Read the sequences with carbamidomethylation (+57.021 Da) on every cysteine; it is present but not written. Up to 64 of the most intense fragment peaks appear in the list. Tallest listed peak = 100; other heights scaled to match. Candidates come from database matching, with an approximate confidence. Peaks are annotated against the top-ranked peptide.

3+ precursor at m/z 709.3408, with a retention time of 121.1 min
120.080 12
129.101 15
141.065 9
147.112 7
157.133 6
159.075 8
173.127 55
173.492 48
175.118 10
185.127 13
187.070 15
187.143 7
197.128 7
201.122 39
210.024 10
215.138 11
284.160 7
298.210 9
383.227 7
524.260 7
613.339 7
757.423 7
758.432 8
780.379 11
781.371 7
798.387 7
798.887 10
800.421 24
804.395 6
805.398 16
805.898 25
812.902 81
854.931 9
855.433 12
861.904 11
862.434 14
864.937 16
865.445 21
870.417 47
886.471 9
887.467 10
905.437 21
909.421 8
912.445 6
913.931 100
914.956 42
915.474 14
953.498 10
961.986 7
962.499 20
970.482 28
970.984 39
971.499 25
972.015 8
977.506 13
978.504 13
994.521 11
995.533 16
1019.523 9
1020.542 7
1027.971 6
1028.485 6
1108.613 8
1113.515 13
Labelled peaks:
y1 +R	175.118
y3 +WY	524.260
y5 +QQ	780.379
y6 +E	909.421
y8 +GF	1113.515
y12^2+	812.902
y13^2+ +N[Deamidated]	870.417
y14^2+ +S	913.931
y15^2+ +L	970.482
b2 +AD	187.070
y12-17^2+	804.395
y13-17^2+	861.904
a2	159.075
immonium F	120.080
y15^2+ iso1	970.984
Sequence: ADLSN[Deamidated]NRLQGFEQQWYR
Confidence in the match: firm, 98%
Modifications: deamidation on N5; Formula: C93H136N28O30; Theoretical neutral mass: 2124.9977 Da; Precursor error: +1.3 ppm; Backbone bonds with an ion: 9 of 16; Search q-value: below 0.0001; From protein: Beta-glucuronidase (Gusb, P12265); Position in protein: 49-65; Precursor neutral mass: 2125.001 Da; Stretches of unproven order: A1-D2, N6-Q9, G10-F11, W15-Y16

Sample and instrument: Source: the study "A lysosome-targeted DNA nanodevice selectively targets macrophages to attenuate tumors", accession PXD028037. Organism(s): Mus musculus. Cells lysed in 4% sodium deoxycholate, reduced with DTT, alkylated with iodoacetamide, trypsin digested overnight, SDC removed by TFA precipitation, desalted on Oasis HLB µElution plate; LC-MS/MS on Orbitrap Fusion Lumos. The peptides come from proteins digested with trypsin. Fragment spectra were generated by HCD and measured on Orbitrap Fusion Lumos.